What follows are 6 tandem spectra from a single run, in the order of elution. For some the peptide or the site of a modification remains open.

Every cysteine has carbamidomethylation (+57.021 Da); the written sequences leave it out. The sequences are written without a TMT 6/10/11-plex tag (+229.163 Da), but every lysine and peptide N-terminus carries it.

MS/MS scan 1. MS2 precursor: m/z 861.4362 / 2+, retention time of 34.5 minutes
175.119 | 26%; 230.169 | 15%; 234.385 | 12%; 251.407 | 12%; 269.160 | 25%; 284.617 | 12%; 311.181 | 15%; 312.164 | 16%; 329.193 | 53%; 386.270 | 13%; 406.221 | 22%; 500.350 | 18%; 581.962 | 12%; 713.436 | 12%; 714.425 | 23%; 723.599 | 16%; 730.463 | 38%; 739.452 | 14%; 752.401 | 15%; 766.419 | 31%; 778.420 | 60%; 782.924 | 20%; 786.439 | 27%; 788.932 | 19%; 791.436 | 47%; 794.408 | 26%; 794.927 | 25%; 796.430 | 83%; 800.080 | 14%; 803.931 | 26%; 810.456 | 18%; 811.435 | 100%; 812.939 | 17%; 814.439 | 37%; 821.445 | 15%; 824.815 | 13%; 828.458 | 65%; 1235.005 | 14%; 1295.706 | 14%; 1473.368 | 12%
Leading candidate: RRGNDPLTSS(ph)PGR
Confidence in the match: 0.85
Mods: phosphorylation on S10
Elemental formula: C64[13C]4H118N24[15N]O25P
Intensity explained: 41%
Order not fixed by the main ion series: R2-N4, P6-S10, P11-G12
Marked peaks: {"y1": 175.119, "y3": 329.193, "b1": 386.270, "b4": 713.436, "b5": 828.458, "y3-H2O": 311.181, "y3-NH3": 312.164, "y8-H3PO4": 796.430, "b5-H2O": 810.456, "b5-NH3": 811.435, "b10-H3PO4": 1295.706, "tag ion": 230.169}

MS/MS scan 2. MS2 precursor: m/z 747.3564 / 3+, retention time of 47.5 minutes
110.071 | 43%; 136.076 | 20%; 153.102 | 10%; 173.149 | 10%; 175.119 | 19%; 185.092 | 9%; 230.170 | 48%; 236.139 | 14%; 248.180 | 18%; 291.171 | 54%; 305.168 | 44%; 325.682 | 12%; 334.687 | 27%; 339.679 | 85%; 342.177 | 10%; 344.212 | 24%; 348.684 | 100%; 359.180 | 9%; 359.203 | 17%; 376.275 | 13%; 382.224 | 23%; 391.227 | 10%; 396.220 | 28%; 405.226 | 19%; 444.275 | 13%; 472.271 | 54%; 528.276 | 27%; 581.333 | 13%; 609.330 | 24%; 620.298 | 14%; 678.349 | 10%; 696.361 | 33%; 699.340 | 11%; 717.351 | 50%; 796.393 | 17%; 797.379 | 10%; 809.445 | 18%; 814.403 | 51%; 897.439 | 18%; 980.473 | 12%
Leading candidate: NQHSLYTATT(ph)PPSSSPSR
Confidence in the match: 0.90
Lower-ranked matches: NQHSLYT(ph)ATTPPSSSPSR - 0.10
Mods: phosphorylation on T10
Elemental formula: C89[13C]4H148N26[15N]O35P
Intensity explained: 80%
Order not fixed by the main ion series: Y6-T10, P16-S17
Marked peaks under the best match: {"y1": 175.119, "y3": 359.203, "y6": 620.298, "y7": 717.351, "y7++": 359.180, "y8": 814.403, "b1": 344.212, "b2": 472.271, "b3": 609.330, "b3++": 305.168, "b4": 696.361, "b4++": 348.684, "b5": 809.445, "b5++": 405.226, "y3-NH3": 342.177, "y7-H2O": 699.340, "y8-H2O": 796.393, "y8-NH3": 797.379, "y9-H3PO4": 897.439, "b4-H2O": 678.349, "b4-H2O++": 339.679, "b5-H2O++": 396.220, "b7-H2O++": 528.276, "a2": 444.275, "a3": 581.333, "PS internal": 185.092, "immonium H": 110.071, "immonium Y": 136.076, "tag ion": 230.170}

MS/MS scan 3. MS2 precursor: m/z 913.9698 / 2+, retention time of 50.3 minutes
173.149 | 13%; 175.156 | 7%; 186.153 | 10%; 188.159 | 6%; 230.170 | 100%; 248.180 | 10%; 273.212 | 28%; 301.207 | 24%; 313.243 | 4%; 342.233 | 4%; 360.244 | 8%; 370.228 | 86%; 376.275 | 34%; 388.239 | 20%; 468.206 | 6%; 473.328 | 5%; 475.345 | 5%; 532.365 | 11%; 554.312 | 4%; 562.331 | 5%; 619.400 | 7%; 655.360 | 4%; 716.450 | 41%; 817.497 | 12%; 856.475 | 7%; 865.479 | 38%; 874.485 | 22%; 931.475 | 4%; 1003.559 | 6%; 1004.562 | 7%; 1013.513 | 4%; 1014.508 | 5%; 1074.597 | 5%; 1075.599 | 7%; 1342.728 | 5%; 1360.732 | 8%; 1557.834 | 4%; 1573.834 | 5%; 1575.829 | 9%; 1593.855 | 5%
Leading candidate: AS(ph)PSTAGETPSGVK
Confidence in the match: 0.75
Lower-ranked matches: ASPS(ph)TAGETPSGVK - 0.15; ASPST(ph)AGETPSGVK - 0.05
Marked peaks under the best match: {"y1": 376.275, "y2": 475.345, "y3": 532.365, "y4": 619.400, "y5": 716.450, "y6": 817.497, "y8": 1003.559, "y9": 1074.597, "b1": 301.207, "b2": 468.206, "b2-H3PO4": 370.228, "b4-H3PO4": 554.312, "b5-H3PO4": 655.360, "b9-H3PO4": 1013.513, "a1": 273.212, "tag ion": 230.170, "y8 iso1": 1004.562, "b9-H3PO4 iso1": 1014.508}

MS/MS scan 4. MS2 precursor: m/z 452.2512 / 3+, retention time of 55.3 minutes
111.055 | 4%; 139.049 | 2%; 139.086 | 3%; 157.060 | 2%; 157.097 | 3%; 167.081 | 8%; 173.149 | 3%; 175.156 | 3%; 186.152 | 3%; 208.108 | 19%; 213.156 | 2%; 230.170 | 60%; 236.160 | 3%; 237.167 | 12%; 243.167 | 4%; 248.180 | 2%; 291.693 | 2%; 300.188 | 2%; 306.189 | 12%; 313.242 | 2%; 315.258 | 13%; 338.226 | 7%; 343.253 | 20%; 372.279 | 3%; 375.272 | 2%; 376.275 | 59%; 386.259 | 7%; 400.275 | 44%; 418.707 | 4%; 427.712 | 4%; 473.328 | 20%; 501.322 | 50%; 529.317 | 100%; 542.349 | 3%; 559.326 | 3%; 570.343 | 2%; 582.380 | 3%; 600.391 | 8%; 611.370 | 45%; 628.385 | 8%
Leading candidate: IGEVSS(ph)PK
Confidence in the match: 0.65
Lower-ranked matches: IGEVS(ph)SPK - 0.35
Marked peaks under the best match: {"y1": 376.275, "y2": 473.328, "y2++": 237.167, "b1": 343.253, "b2": 400.275, "b3": 529.317, "b4": 628.385, "y3-H3PO4": 542.349, "a1": 315.258, "a2": 372.279, "a3": 501.322, "a4": 600.391, "tag ion": 230.170}

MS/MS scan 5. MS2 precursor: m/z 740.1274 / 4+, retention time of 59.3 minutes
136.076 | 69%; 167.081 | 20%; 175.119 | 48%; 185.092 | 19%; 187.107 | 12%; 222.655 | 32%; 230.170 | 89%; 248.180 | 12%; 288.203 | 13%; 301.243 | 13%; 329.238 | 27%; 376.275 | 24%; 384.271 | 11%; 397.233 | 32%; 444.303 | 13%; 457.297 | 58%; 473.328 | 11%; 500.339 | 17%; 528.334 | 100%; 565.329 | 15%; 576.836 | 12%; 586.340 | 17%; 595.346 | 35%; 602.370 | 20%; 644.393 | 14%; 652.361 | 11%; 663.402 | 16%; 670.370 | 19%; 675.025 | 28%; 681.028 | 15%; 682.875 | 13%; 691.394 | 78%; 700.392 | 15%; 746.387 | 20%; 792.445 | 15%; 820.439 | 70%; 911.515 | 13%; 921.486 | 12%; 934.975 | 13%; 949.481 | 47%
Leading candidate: VQAYEEPSVASS(ph)PNGKESDLRR
Confidence in the match: 0.40
Lower-ranked matches: VQAYEEPS(ph)VASSPNGKESDLRR - 0.20; VQAYEEPSVAS(ph)SPNGKESDLRR - 0.15; VQAYEEPSVASSPNGKES(ph)DLRR - 0.10
Marked peaks under the best match: {"y1": 175.119, "y3": 444.303, "y3++": 222.655, "y8++": 595.346, "y8+++": 397.233, "y9++": 652.361, "b1": 329.238, "b2": 457.297, "b3": 528.334, "b4": 691.394, "b5": 820.439, "b6": 949.481, "y8-H2O++": 586.340, "a1": 301.243, "a3": 500.339, "a4": 663.402, "a5": 792.445, "a6": 921.486, "PS-H2O internal": 167.081, "PS internal": 185.092, "SV internal": 187.107, "immonium Y": 136.076, "tag ion": 230.170}

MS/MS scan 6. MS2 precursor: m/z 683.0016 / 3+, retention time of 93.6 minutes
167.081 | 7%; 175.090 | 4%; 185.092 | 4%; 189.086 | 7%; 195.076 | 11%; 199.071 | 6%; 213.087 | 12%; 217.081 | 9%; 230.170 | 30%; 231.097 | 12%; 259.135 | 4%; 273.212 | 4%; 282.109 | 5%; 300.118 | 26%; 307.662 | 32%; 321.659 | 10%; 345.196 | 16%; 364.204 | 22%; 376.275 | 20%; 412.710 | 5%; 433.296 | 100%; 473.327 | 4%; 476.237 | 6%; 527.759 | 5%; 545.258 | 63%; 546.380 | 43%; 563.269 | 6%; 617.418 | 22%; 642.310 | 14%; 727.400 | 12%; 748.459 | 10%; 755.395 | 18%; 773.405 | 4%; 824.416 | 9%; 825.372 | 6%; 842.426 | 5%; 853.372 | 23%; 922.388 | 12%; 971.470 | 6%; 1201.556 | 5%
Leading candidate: DMS(ph)PLSETEMALGK
Confidence in the match: 0.99
Mods: phosphorylation on S3
Elemental formula: C78[13C]8H146N17[15N]2O31PS2
Intensity explained: 72%
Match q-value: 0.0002
Order not fixed by the main ion series: S3-L5, S6-E9
Marked peaks: {"y1": 376.275, "y2": 433.296, "y3": 546.380, "y4": 617.418, "y5": 748.459, "b1": 345.196, "b2": 476.237, "b5": 853.372, "b3-H3PO4": 545.258, "b4-H3PO4": 642.310, "b5-H3PO4": 755.395, "b6-H3PO4": 842.426, "b6-H2O": 922.388, "b7-H3PO4": 971.470, "b9-H3PO4": 1201.556, "a5": 825.372, "SE-CO internal": 189.086, "SE-H2O internal": 199.071, "ET-H2O internal": 213.087, "SE internal": 217.081, "ET internal": 231.097, "tag ion": 230.170}

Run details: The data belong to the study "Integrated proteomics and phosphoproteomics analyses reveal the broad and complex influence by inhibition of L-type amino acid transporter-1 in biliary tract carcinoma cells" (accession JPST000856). The origin of the sample is Homo sapiens. The sample: strain: HuCCT1; material: biliary tract cancer cells; extract: IMAC phosphopeptide enrichment. Digestion: trypsin. Instrument used: Q Exactive.